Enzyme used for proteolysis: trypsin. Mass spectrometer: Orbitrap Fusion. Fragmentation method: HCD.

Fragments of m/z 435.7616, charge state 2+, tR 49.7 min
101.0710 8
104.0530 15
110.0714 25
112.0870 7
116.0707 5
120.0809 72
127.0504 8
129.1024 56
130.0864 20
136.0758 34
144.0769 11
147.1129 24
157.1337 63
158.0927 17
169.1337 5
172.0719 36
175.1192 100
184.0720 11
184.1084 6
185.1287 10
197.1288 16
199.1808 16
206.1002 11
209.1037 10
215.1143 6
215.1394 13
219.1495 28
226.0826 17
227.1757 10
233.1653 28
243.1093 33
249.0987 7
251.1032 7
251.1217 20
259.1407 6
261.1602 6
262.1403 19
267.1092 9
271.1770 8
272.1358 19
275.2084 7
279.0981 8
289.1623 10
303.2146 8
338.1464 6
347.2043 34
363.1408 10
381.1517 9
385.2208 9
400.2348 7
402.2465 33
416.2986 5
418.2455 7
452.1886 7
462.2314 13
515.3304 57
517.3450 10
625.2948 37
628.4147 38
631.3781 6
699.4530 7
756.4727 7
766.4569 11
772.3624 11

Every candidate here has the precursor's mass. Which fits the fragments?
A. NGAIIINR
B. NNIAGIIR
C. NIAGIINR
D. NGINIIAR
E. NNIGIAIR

Answer: A

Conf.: very strong
Identified fragments: 175.12 (y_1); 289.16 (y_2); 402.25 (y_3); 515.33 (y_4); 628.41 (y_5); 699.45 (y_6); 756.47 (y_7); 172.07 (b_2); 243.11 (b_3); 158.09 (y_1-NH3); 272.14 (y_2-NH3); 385.22 (y_3-NH3); 226.08 (b_3-NH3); 144.08 (a_2); 215.11 (a_3); 112.09 (immonium R-NH3)
Likely co-fragmented peptide: VFYDATR (2+), giving 347.20 (y_3); 462.23 (y_4); 625.29 (y_5); 772.36 (y_6)